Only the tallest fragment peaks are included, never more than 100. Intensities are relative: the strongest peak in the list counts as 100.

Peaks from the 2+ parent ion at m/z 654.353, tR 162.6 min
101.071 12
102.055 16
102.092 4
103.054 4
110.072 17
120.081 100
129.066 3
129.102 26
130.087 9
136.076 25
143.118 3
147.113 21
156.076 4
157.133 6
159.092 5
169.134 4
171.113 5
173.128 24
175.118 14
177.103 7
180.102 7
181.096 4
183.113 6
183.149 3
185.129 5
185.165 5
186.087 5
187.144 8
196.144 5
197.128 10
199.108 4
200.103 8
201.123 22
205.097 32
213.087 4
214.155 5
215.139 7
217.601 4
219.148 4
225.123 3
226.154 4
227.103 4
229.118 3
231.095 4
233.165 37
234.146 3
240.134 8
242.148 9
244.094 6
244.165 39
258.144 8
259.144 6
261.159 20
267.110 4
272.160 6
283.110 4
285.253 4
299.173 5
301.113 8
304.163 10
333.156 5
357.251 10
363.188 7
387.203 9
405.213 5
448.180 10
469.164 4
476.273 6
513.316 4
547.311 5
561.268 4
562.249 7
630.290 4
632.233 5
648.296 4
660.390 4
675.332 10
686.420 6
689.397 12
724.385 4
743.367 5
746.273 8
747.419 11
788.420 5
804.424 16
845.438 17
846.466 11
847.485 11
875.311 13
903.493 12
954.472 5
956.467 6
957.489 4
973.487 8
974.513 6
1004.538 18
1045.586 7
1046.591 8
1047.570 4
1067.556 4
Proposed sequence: FGVTVDGQFLPK
Certainty: 99%
Modifications: none
Theoretical neutral mass: 1306.6921 Da
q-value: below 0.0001
Source protein: Uncharacterized protein ces2b (ces2b, A0A8M9PZ17)
Species: Danio rerio
Observed mass: 1306.691 Da
Order not shown by the fragments: F1-G2, G7-F9
Peak annotations:
- y1+, 147.113
- y2+, 244.165
- y3+, 357.251
- y6+, 689.397
- y7+, 804.424
- y8+, 903.493
- y9+, 1004.538
- b2+, 205.097
- b3+, 304.163
- b4+, 405.213
- y1-H2O+, 129.102
- y1-NH3+, 130.087
- y2-H2O+, 226.154
- b4-H2O+, 387.203
- a2+, 177.103
- GVT-H2O internal, 240.134
- GVT internal, 258.144
- DGQ internal, 301.113
- GQF internal, 333.156
- DGQF internal, 448.180
- Q immonium, 101.071
- F immonium, 120.081
Probably co-isolated: FLAQVSLALSEK/2 at m/z 653.38, with b2+ 261.159, y3+ 363.188, y4+ 476.273, y5+ 547.311, y6+ 660.390, y7+ 747.419, y10+ 1045.586

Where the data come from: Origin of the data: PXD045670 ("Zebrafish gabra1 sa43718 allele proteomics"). Species sampled: Danio rerio. Recorded for this sample: material: whole brain homogenate. Cleavage enzyme: trypsin. Instrument = Q Exactive.